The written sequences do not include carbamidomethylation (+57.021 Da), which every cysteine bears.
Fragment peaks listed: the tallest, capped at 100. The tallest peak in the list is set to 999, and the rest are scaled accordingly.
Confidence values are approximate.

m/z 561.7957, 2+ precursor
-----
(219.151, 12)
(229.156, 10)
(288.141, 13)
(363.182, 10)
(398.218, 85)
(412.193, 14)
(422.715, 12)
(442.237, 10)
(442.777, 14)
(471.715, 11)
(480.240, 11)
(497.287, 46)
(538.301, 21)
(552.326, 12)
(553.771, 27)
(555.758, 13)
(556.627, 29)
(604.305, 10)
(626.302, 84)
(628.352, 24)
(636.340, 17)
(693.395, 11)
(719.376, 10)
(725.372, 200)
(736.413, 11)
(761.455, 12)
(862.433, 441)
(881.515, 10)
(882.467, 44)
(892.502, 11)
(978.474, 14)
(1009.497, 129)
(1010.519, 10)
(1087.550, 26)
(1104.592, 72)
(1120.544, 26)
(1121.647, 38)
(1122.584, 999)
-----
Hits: {"IFHVNW[Trp->Kynurenin]FR": "85%"}
Modifications: oxidation to kynurenine on W6
Calculated monoisotopic mass: 1121.5770 Da
Intensity explained: 78%
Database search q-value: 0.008
Precursor neutral mass: 1121.577 Da
Residues whose order the peaks leave open: N5-R8
Matched peaks:
ion	m/z
b3	398.218
b4	497.287
y4	626.302
y5	725.372
y6	862.433
y7	1009.497
prec	1122.584

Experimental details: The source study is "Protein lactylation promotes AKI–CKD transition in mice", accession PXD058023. Species of origin: Mus musculus. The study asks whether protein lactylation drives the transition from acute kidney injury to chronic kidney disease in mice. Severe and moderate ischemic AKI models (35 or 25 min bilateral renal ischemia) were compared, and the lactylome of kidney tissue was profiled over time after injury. Sample conditions: material: kidney. Enzyme: trypsin. The spectra were recorded on timsTOF Pro. Fragment m/z values are singly charged equivalents where a charge could be assigned, and as recorded otherwise.